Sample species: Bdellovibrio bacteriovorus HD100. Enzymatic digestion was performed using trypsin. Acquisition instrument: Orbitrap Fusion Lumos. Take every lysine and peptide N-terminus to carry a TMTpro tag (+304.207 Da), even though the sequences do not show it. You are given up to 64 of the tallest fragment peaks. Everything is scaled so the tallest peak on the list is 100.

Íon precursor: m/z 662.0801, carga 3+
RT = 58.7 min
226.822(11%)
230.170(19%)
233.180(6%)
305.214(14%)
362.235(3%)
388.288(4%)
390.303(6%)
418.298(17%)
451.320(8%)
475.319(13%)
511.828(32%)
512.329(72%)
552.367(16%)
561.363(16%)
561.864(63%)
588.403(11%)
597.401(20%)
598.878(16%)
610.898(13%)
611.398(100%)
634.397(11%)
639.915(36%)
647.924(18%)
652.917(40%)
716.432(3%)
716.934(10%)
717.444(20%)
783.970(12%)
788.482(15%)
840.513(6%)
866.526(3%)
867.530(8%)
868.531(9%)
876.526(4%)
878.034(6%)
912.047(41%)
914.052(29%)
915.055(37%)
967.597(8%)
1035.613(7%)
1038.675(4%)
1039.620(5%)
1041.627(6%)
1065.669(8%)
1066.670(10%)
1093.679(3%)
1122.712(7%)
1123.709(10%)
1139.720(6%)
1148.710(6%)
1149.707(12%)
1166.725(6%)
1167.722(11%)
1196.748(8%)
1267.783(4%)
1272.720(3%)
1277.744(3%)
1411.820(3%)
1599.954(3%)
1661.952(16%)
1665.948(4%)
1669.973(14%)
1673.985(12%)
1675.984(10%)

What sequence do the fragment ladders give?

In neutral form, the 3+ precursor at m/z 662.0801 has a mass of 1983.218 Da.

y series, C-terminal residue first, counted from water plus a proton (19.018):
y1 451.320: +432.302 = K(+304.21)
y2 552.367: +101.047 = T
y 1196.748: +644.381 = residues not identified by this step
y 1267.783: +71.035 = A
Last y -> MH+ (whole peptide): 716.44 = residues not identified by this step

b series, N-terminal end first, starting from the mass of a proton (1.007):
b1 418.298: +417.291 = L/I with the terminal +304.21
b2 475.319: +57.021 = G
b3 588.403: +113.084 = L/I
b4 717.444: +129.041 = E
b5 788.482: +71.038 = A

That gives LGLEA<644.381>TK; these steps do not settle the rest. I and L are not distinguished.

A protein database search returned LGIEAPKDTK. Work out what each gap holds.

PK[TMTpro]D weighs 644.382, for the gap of 644.381.
Peptide mass: 1983.219 Da (calculated).

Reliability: secure
Annotated peaks:
  451.320 y(1)
  552.367 y(2)
  1196.748 y(5)
  598.878 y(5)^2+
  1267.783 y(6)
  634.397 y(6)^2+
  783.970 y(9)^2+
  418.298 b(1)
  475.319 b(2)
  588.403 b(3)
  717.444 b(4)
  788.482 b(5)
  716.934 b(8)^2+
  867.530 b(6)-H2O
  390.303 a(1)
  305.214 intact tag
  868.531 b(6)-H2O iso1